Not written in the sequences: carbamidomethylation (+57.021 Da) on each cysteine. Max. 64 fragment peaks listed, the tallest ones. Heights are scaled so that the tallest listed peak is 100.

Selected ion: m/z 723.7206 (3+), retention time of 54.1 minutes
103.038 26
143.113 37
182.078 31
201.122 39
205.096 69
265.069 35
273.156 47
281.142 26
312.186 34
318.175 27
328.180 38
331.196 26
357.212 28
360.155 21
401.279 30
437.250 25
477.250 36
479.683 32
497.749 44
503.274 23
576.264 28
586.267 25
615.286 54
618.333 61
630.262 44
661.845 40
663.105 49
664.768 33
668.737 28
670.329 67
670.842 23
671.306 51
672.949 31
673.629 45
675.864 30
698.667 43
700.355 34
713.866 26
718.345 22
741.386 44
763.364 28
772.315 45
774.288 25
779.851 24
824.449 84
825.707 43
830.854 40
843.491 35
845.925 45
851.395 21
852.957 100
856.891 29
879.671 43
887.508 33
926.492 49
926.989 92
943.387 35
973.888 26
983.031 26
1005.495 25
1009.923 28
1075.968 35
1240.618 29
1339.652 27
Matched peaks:
mz,ion
887.508,y8
675.864,y12++
824.449,y15++ +PSL
852.957,y16++ +G
926.492,y17++ +F
983.031,y18++ +L
205.096,b2 +GF
1339.652,b13
926.989,y17++ iso1
Top candidate: GFLFGPSLAQELGLGCVLIR plus a sodium ion in place of a proton (+21.982 Da), site not determined (prob. 0.40)

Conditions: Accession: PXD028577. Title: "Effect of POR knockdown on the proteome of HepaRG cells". The sample was prepared from Homo sapiens. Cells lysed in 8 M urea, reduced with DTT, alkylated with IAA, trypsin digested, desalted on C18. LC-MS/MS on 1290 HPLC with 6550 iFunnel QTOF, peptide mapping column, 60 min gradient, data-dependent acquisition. Recorded for this sample: strain: HepaRG; material: differentiated HepaRG cells; genotype: vector control. The digest was prepared with trypsin. Instrument | 6550 iFunnel Q-TOF LC/MS.